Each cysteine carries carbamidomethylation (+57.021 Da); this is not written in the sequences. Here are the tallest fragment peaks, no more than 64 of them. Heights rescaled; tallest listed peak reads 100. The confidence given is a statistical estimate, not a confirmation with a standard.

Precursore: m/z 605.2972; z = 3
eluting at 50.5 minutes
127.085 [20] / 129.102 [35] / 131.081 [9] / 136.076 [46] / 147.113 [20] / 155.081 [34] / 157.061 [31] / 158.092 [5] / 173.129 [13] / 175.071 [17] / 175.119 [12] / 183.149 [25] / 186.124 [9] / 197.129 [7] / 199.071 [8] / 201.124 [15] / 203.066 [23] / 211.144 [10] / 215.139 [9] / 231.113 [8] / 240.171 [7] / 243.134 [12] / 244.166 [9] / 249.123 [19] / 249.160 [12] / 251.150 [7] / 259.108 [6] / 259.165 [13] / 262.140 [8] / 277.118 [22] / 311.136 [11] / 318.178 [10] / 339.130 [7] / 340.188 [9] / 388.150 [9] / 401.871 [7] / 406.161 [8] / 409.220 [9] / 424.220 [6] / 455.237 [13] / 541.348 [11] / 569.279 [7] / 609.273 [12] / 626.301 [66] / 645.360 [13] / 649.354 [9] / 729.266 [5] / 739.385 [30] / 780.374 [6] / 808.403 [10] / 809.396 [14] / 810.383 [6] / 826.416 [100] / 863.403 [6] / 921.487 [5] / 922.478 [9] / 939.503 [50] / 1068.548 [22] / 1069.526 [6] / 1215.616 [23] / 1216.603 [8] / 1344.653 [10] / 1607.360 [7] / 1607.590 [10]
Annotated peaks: 147.113 -> y1+ +K; 131.081 -> y2++ +N; 318.178 -> y3+ +G; 455.237 -> y4+ +H; 569.279 -> y5+ +N; 626.301 -> y6+ +G; 739.385 -> y7+ +I; 826.416 -> y8+ +S; 939.503 -> y9+ +I; 1068.548 -> y10+ +E; 1215.616 -> y11+ +F; 1344.653 -> y12+ +E; 203.066 -> b2+ +SD; 129.102 -> y1-H2O+; 609.273 -> y6-NH3+; 808.403 -> y8-H2O+; 809.396 -> y8-NH3+; 921.487 -> y9-H2O+; 922.478 -> y9-NH3+; 339.130 -> b4-H2O+; 175.071 -> a2+; 127.085 -> GP-CO internal; 155.081 -> GP internal; 173.129 -> IS-CO internal; 183.149 -> PI-CO internal; 201.124 -> IS internal; 211.144 -> PI internal; 215.139 -> IE-CO internal; 243.134 -> IE internal; 249.123 -> EF-CO internal; 259.108 -> EF-H2O internal; 277.118 -> EF internal; 340.188 -> PIE internal; 388.150 -> EFE-H2O internal; 406.161 -> EFE internal
ID: SDGPIEFEISIGNHGNK [high, 99%]
PTMs: none; Chemical formula: C78H120N22O28; Calculated mass: 1812.8642 Da; Error: +3.0 ppm; Intensity explained: 70%; Bonds covered: 13 of 16; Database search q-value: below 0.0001

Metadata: Species sampled: Schistosoma mansoni. Sample conditions: material: esophageal fragment; time: adult, 45 days after mouse infection. Protease used: trypsin.